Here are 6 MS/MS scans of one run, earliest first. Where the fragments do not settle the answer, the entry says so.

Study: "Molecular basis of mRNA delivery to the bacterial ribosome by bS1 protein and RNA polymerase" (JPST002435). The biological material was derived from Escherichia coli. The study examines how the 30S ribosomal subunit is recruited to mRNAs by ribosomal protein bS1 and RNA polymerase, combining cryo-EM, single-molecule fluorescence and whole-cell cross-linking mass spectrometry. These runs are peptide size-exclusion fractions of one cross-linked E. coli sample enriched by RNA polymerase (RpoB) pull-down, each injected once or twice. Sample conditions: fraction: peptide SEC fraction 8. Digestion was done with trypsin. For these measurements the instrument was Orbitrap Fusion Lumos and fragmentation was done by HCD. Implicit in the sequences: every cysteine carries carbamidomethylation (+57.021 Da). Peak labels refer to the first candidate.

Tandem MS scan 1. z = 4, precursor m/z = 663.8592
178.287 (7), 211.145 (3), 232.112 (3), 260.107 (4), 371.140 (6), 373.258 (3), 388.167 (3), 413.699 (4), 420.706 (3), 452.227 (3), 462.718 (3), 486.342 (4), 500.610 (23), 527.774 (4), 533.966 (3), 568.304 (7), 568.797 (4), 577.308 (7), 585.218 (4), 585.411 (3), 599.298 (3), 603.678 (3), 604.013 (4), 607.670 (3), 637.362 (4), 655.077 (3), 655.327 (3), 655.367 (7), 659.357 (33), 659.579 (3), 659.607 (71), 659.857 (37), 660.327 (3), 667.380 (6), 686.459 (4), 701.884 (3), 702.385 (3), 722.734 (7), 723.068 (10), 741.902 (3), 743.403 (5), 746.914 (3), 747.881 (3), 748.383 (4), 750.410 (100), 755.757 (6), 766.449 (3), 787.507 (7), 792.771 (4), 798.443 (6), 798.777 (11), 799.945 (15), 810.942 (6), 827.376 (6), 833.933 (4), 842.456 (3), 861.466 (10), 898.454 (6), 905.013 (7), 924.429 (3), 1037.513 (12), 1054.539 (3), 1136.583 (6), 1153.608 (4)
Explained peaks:
* 373.26 = y3 +ALR(me)
* 486.34 = y4 +I
* 585.41 = y5 +V
* 686.46 = y6 +T
* 787.51 = y7 +T
* 637.36 = y11++
* 701.88 = y12++ +E
* 750.41 = y13++ +P
* 500.61 = y13+++
* 799.95 = y14++ +V
* 905.01 = y16++ +PL
* 603.68 = y16+++
* 722.73 = y20+++
* 755.76 = y21+++ +V
* 798.44 = y22+++ +Q
* 260.11 = b2 +QM
* 388.17 = b3 +Q
* 1054.54 = b10
* 527.77 = b10++
* 1153.61 = b11 +V
* 577.31 = b11++
* 741.90 = y13-NH3++
* 371.14 = b3-NH3
* 827.38 = b8-NH3
* 413.70 = b8-H2O++
* 924.43 = b9-NH3
* 462.72 = b9-NH3++
* 1037.51 = b10-NH3
* 1136.58 = b11-NH3
* 568.30 = b11-H2O++
* 568.80 = b11-NH3++
* 232.11 = a2
* 659.36 = precursor-H2O++++
* 659.61 = precursor-NH3++++
* 211.15 = PL internal
* 585.22 = PEEND internal
* 604.01 = y16+++ M+1
* 659.86 = precursor-NH3++++ M+1
* 702.39 = y12++ M+1
* 723.07 = y20+++ M+1
* 798.78 = y22+++ M+1
Suggested sequence: QMQVGGKDPLVPEENDKTTVIALR(me) (0.85); else another sequence or form (0.15)
Error: +4.7 ppm
Share of listed intensity explained: 83%
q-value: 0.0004
Protein match: DNA-directed RNA polymerase subunit omega (rpoZ, P0A802)
Species: Escherichia coli
Residues the ladder does not order: Q1-M2, G5-D8, P9-L10, E14-K17, A22-R24

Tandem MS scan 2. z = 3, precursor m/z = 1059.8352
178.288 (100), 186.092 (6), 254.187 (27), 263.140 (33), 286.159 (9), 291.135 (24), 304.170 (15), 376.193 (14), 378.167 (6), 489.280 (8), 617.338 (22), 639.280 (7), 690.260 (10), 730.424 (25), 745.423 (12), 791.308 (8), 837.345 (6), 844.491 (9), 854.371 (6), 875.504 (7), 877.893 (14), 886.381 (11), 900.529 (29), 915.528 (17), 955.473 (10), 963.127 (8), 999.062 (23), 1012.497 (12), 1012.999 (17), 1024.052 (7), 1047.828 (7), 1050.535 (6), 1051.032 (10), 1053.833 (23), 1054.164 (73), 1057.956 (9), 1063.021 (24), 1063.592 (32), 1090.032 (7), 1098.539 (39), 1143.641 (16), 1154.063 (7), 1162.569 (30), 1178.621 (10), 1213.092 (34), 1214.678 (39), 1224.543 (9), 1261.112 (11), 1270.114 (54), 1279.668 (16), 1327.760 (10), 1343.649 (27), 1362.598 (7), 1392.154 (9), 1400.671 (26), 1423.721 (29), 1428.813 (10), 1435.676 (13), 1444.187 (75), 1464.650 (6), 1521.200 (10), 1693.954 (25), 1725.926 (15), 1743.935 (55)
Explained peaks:
* 376.19 = y3 +NSR
* 489.28 = y4 +I
* 617.34 = y5 +Q
* 730.42 = y6 +L
* 900.53 = y8 +GI
* 1063.59 = y9 +Y
* 1178.62 = y10 +D
* 1279.67 = y11 +T
* 1423.72 = y13 +GS
* 955.47 = y17++
* 1012.50 = y18++ +N
* 1063.02 = y19++ +T
* 1098.54 = y20++ +A
* 1162.57 = y21++ +Q
* 1213.09 = y22++ +T
* 1270.11 = y23++ +N
* 1343.65 = y24++ +F
* 1400.67 = y25++ +N
* 1444.19 = y26++ +S
* 963.13 = y26+++
* 291.14 = b2 +FE(me)
* 378.17 = b3 +S
* 639.28 = b5 +NF
* 854.37 = b7 +NT
* 877.89 = b15++
* 1057.96 = b19++
* 1224.54 = b22++ +YGI
* 1090.03 = y20-NH3++
* 1154.06 = y21-NH3++
* 1261.11 = y23-H2O++
* 1392.15 = y25-NH3++
* 1435.68 = y26-NH3++
* 837.35 = b7-NH3
* 263.14 = a2
* 1053.83 = precursor-H2O+++
* 1054.16 = precursor-NH3+++
* 1013.00 = y18++ M+1
Suggested sequence: FE(me)SNFNTQATNRNTDGSTDYGILQINSR (0.90)
Error: +2.5 ppm
Share of listed intensity explained: 62%
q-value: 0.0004
Protein match: Lysozyme C (LYZ, P00698)
Species: Gallus gallus
Residues the ladder does not order: F1-E2, R12-D15, G16-S17, G21-I22, N26-R28

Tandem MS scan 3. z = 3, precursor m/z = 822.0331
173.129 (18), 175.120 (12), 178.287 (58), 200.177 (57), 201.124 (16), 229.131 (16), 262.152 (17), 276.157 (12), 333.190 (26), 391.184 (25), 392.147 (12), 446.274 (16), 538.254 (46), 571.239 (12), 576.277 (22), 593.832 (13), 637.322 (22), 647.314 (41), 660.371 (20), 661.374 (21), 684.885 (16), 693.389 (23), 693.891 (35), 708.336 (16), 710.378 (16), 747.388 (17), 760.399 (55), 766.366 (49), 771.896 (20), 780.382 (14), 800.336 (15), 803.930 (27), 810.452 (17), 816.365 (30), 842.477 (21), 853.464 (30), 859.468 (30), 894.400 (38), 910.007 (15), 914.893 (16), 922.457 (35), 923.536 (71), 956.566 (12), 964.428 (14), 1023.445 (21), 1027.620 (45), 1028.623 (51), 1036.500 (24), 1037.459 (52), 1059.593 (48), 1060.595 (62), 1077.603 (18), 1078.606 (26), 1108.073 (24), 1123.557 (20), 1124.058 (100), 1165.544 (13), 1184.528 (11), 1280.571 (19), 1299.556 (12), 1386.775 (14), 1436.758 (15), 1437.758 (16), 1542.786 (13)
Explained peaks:
* 276.16 = y2 +EK
* 391.18 = y3 +D
* 538.25 = y4 +F
* 637.32 = y5 +V
* 766.37 = y6 +E
* 922.46 = y8 +GV
* 1036.50 = y9 +N
* 1165.54 = y10 +E
* 1280.57 = y11 +D
* 708.34 = b6
* 894.40 = b8 +DA
* 1037.46 = b9 +E(me)
* 1184.53 = b10 +F
* 1299.56 = b11 +D
* 800.34 = b14++ +ENG
* 816.37 = precursor-NH3+++
* 392.15 = FDE internal
Suggested sequence: VHDLNEDAE(me)FDENGVEVFDEK (0.85); else another sequence or form (0.15)
Error: +2.5 ppm
Share of listed intensity explained: 25%
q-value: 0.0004
Protein match: RNA polymerase sigma factor RpoS (rpoS, P13445)
Species: Escherichia coli
Residues the ladder does not order: V1-E6, D7-A8, E20-K21

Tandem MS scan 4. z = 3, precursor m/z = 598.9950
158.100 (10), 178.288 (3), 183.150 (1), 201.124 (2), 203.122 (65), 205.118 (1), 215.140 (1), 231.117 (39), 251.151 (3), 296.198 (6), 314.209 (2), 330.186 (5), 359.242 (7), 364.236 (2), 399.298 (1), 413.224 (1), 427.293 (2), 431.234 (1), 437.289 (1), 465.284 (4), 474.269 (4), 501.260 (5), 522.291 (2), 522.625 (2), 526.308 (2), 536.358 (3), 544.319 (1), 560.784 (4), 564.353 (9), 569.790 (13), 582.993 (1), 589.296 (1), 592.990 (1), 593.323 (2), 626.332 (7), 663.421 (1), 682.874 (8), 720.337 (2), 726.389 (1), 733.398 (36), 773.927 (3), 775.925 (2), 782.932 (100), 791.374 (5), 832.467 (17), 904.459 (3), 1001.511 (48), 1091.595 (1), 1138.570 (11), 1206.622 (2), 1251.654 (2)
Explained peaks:
* 359.24 = y3 +GLR(me)
* 474.27 = y4 +D
* 589.30 = y5 +D
* 720.34 = y6 +M
* 791.37 = y7 +A
* 904.46 = y8 +I
* 1001.51 = y9 +P
* 501.26 = y9++
* 1138.57 = y10 +H
* 569.79 = y10++
* 1251.65 = y11 +I
* 626.33 = y11++
* 682.87 = y12++ +L
* 733.40 = y13++ +T
* 782.93 = y14++ +V
* 522.29 = y14+++
* 832.47 = y15++ +V
* 231.12 = b2 +MV
* 330.19 = b3 +V
* 431.23 = b4 +T
* 544.32 = b5 +L
* 560.78 = y10-H2O++
* 773.93 = y14-H2O++
* 413.22 = b4-H2O
* 526.31 = b5-H2O
* 203.12 = a2
* 592.99 = precursor-H2O+++
* 593.32 = precursor-NH3+++
* 201.12 = VT internal
* 215.14 = TL internal
* 251.15 = IH internal
* 296.20 = VTL-H2O internal
* 314.21 = VTL internal
* 364.24 = LIH internal
* 427.29 = VTLI internal
* 465.28 = TLIH internal
* 522.63 = y14+++ M+1
Suggested sequence: MVVTLIHPIAMDDGLR(me) (0.70); else MVVTLIHPIAMDD(me)GLR (0.15); else another sequence or form (0.15)
Localization is not certain.
Protein match: Elongation factor Tu (tufA, P0A6N3)
Species: Escherichia coli

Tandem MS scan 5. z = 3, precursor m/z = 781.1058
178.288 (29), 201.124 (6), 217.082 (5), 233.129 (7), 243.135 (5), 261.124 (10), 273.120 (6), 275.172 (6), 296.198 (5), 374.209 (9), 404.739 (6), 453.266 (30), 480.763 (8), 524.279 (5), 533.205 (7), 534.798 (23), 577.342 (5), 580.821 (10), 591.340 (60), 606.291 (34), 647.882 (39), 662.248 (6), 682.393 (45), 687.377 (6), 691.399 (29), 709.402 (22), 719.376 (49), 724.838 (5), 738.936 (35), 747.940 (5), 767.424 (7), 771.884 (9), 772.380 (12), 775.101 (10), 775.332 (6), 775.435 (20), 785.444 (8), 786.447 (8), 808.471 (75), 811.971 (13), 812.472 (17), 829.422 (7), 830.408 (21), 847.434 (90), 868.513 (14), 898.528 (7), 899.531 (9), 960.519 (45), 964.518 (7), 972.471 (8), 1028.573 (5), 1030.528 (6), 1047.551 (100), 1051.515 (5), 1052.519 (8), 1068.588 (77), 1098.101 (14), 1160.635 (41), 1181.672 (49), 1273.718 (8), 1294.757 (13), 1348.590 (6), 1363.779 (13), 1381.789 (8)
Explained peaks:
* 275.17 = y2 +QK
* 606.29 = y5 +D(-h2o)SF
* 719.38 = y6 +L
* 847.43 = y7 +Q
* 960.52 = y8 +I
* 480.76 = y8++
* 1047.55 = y9 +S
* 524.28 = y9++
* 1160.64 = y10 +L
* 580.82 = y10++
* 1273.72 = y11 +L
* 767.42 = y13++ +PY
* 709.40 = b6
* 808.47 = b7 +V
* 404.74 = b7++
* 453.27 = b8++ +P
* 1068.59 = b9 +Y
* 534.80 = b9++
* 1181.67 = b10 +L
* 591.34 = b10++
* 1294.76 = b11 +L
* 647.88 = b11++
* 1381.79 = b12 +S
* 691.40 = b12++
* 747.94 = b13++ +I
* 811.97 = b14++ +Q
* 868.51 = b15++ +L
* 1098.10 = b19++
* 829.42 = y7-H2O
* 830.41 = y7-NH3
* 1030.53 = y9-NH3
* 577.34 = b5-NH3
* 1363.78 = b12-H2O
* 682.39 = b12-H2O++
* 738.94 = b13-H2O++
* 775.10 = precursor-H2O+++
* 775.44 = precursor-NH3+++
* 201.12 = LS internal
* 233.13 = PY-CO internal
* 261.12 = PY internal
* 374.21 = PYL internal
* 812.47 = b14++ M+1
Suggested sequence: RPQVLDVPYLLSIQLD(-h2o)SFQK (0.45); else RPQVLDVPYLLSIQLDS(-h2o)FQK (0.40); else another sequence or form (0.15)
Localization is not certain.
Protein match: DNA-directed RNA polymerase subunit beta (rpoB, P0A8V4)
Species: Escherichia coli

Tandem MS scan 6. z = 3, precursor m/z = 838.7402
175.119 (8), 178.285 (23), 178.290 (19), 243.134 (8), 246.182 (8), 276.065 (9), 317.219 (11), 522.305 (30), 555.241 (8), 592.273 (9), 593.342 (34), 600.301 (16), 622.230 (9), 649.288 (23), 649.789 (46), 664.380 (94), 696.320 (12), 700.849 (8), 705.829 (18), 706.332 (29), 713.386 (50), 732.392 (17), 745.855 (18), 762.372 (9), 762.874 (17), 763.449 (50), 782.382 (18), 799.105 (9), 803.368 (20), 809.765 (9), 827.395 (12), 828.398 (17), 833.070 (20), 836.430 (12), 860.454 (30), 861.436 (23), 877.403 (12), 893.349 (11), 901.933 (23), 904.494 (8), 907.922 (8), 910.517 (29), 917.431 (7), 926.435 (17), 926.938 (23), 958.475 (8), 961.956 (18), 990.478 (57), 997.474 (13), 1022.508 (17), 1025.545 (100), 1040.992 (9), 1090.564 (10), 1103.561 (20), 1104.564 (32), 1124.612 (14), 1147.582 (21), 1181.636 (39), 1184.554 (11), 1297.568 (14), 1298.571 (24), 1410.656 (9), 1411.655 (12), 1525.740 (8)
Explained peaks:
* 246.18 = y2 +VK
* 317.22 = y3 +A
* 732.39 = y7
* 861.44 = y8 +E
* 990.48 = y9 +E
* 1103.56 = y10 +L
* 836.43 = b7
* 1022.51 = b8 +W
* 1297.57 = b10 +CD
* 649.29 = b10++
* 1410.66 = b11 +L
* 705.83 = b11++
* 762.37 = b12++ +L
* 649.79 = b10++ M+1
* 706.33 = b11++ M+1
* 762.87 = b12++ M+1
* 1104.56 = y10 M+1
* 1298.57 = b10 M+1
* 1411.66 = b11 M+1
Suggested sequence: NTLLHEQWCDLLEENSVDAVK via the M+1 peak (0.70); else another sequence or form (0.30)